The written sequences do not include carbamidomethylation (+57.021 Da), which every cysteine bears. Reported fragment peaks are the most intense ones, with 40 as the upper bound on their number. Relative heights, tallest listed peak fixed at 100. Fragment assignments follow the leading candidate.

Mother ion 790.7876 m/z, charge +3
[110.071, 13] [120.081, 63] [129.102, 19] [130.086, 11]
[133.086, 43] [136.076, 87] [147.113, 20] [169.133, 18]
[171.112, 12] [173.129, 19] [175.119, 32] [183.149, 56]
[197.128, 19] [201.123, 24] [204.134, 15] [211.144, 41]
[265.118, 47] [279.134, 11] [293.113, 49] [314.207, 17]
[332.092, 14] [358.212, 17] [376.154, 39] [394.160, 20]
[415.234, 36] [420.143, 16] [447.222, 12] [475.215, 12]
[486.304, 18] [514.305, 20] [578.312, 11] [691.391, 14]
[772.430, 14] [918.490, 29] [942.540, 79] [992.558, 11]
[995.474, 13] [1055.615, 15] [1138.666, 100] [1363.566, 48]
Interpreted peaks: 147.113 (y1), 942.540 (y8), 1138.666 (y10), 293.113 (b2), 394.160 (b3), 129.102 (y1-H2O), 130.086 (y1-NH3), 376.154 (b3-H2O), 475.215 (b4-H2O), 265.118 (a2), 169.133 (int. VP-CO), 173.129 (int. TV-CO), 183.149 (int. LP-CO), 197.128 (int. VP), 201.123 (int. TV), 211.144 (int. LP), 314.207 (int. TVI), 358.212 (int. PIF), 415.234 (int. PIFG), 514.305 (int. PIFGV), 578.312 (int. PVPFH), 691.391 (int. PVPFHI), 110.071 (H immonium), 120.081 (F immonium), 136.076 (Y immonium)
Candidate peptides: {"YETVILPIFGVPVPFHISTIK": 0.90}
PTMs: none | Calculated mass: 2369.3399 Da | Precursor mass error: +0.5 ppm | Backbone bonds with an ion: 5 of 20 | Neutral mass: 2369.341 Da | Order not fixed by the main ion series: Y1-E2, V4-V11, P12-V13, P14-I20

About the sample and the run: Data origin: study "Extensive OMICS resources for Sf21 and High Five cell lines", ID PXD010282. Organisms in this study: Spodoptera frugiperda and Trichoplusia ni. Experimental condition: strain: Sf21; material: cells; extract: tryptic peptides, high pH reversed-phase prefractionated; method: MaxQuant Andromeda peak list, HCD FTMS. Digestion was done with trypsin. Multiply charged fragments may be listed at their singly charged m/z, since the data were charge-deconvoluted.